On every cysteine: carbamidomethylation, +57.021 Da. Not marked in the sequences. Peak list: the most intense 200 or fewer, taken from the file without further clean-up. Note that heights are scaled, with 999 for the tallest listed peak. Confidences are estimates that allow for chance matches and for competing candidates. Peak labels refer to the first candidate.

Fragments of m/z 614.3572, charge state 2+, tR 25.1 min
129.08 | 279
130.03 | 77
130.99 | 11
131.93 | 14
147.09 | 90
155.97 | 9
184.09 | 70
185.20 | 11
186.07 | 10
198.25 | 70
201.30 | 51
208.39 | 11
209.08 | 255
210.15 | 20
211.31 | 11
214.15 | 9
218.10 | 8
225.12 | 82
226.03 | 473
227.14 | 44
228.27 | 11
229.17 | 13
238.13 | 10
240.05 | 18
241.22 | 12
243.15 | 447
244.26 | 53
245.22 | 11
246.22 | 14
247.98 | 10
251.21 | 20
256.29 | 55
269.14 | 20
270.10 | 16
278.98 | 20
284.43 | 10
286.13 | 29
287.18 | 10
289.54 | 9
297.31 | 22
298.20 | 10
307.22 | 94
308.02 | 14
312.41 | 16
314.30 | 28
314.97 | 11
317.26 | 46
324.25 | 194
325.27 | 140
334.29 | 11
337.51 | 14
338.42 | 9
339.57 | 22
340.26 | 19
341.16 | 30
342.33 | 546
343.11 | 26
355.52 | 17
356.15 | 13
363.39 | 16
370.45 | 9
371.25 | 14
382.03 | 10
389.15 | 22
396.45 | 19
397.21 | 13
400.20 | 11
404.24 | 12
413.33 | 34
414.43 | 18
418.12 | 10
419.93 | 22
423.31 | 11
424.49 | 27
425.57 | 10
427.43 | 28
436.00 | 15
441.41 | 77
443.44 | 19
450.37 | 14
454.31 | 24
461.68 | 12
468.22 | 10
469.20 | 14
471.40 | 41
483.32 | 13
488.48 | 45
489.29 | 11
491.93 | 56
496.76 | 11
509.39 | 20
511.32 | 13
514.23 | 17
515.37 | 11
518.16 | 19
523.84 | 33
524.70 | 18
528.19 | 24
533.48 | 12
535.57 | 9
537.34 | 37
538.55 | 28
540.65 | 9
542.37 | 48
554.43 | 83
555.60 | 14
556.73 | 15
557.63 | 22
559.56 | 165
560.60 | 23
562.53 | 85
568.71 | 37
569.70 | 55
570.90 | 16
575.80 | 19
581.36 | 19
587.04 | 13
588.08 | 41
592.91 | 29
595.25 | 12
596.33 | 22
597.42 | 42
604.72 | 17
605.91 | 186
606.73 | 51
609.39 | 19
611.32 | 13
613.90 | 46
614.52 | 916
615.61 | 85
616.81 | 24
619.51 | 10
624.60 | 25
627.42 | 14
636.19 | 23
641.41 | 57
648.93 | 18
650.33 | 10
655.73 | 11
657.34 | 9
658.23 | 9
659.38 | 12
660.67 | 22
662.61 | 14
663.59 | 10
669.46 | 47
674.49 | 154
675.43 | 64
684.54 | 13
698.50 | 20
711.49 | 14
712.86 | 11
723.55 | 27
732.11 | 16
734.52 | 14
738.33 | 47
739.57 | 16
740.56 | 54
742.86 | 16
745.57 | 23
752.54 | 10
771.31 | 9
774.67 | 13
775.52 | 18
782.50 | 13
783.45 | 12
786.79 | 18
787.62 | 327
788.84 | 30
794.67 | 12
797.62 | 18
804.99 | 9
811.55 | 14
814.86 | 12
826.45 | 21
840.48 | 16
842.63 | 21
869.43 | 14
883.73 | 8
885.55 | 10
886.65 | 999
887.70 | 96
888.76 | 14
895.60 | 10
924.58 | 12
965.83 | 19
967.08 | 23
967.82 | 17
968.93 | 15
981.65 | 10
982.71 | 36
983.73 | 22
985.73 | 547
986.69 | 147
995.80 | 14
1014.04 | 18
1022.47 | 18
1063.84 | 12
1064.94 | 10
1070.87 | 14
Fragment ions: 147.09 y_1 | 317.26 y_3 | 488.48 y_5 | 559.56 y_6 | 674.49 y_7 | 787.62 y_8 | 886.65 y_9 | 985.73 y_10 | 243.15 b_2 | 342.33 b_3 | 441.41 b_4 | 554.43 b_5 | 669.46 b_6 | 740.56 b_7 | 982.71 b_10 | 471.40 y_5-17 | 225.12 b_2-18 | 324.25 b_3-18 | 723.55 b_7-17 | 314.30 a_3 | 489.29 y_5 iso1 | 555.60 b_5 iso1 | 560.60 y_6 iso1 | 675.43 y_7 iso1 | 887.70 y_9 iso1 | 983.73 b_10 iso1 | 986.69 y_10 iso1
ID: NKVVIDAGNAVK
Chance of being right: 0.99
Chemical formula: C53H94N16O17 | Calculated monoisotopic mass: 1226.6983 Da | Share of listed intensity explained: 44% | Bond coverage: 9 of 11 | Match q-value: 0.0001 | Neutral mass: 1226.700 Da

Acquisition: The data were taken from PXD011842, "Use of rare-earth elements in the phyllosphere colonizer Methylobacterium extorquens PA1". Species: Methylorubrum extorquens PA1. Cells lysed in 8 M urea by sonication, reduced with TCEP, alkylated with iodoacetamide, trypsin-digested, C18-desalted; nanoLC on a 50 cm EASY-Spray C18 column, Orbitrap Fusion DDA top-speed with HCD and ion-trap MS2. Conditions of this sample: strain: PA1; material: bacterial cells. Proteolysis: trypsin. The instrument was Orbitrap Fusion, and the fragmentation method was HCD. MS2 resolution: low (0.5 m/z tolerance).